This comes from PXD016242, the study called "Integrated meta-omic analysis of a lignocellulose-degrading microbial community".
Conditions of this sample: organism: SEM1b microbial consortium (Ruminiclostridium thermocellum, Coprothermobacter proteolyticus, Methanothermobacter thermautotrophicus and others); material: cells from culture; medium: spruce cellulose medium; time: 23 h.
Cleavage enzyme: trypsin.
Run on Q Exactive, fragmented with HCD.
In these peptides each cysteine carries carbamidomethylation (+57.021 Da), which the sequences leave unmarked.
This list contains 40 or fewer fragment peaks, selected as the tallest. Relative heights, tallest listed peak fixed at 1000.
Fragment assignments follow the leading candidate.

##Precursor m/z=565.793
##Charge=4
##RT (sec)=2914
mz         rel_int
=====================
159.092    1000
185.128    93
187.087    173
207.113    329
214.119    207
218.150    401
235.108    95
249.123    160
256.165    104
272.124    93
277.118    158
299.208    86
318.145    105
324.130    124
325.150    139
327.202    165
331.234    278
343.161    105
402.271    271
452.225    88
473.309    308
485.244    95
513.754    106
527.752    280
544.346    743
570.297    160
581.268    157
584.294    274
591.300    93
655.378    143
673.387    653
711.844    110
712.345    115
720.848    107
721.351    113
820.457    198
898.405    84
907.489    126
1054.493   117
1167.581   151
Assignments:
218.150 y2 +AK
331.234 y3 +L
402.271 y4 +A
473.309 y5 +A
544.346 y6 +A
673.387 y7 +E
820.457 y8 +F
907.489 y9 +S
324.130 b3 +N[+0.9840]AH
452.225 b4 +K
581.268 b5 +E
898.405 b8 +PGY
1054.493 b10 +VG
527.752 b10++
1167.581 b11 +L
584.294 b11++
720.848 b13++ +WS
655.378 y7-H2O
711.844 b13-H2O++
185.128 int(AL)
207.113 int(SF-CO)
214.119 int(AAA)
235.108 int(SF)
249.123 int(FE-CO)
256.165 int(AAL)
272.124 int(EAA)
277.118 int(FE)
318.145 int(PGY)
327.202 int(AAAL)
343.161 int(EAAA)
159.092 immonium W
712.345 b13-H2O++ 13C
721.351 b13++ 13C
Proposed sequence: N[+0.9840]AHKEPGYVGLWSFEAAALAK
Estimated confidence: 0.95
Chemical formula: C105H154N26O30; Share of listed intensity explained: 90%; Bond coverage: 14 of 20; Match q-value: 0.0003; Order not shown by the fragments: N1-H3, P6-Y8, V9-G10, A20-K21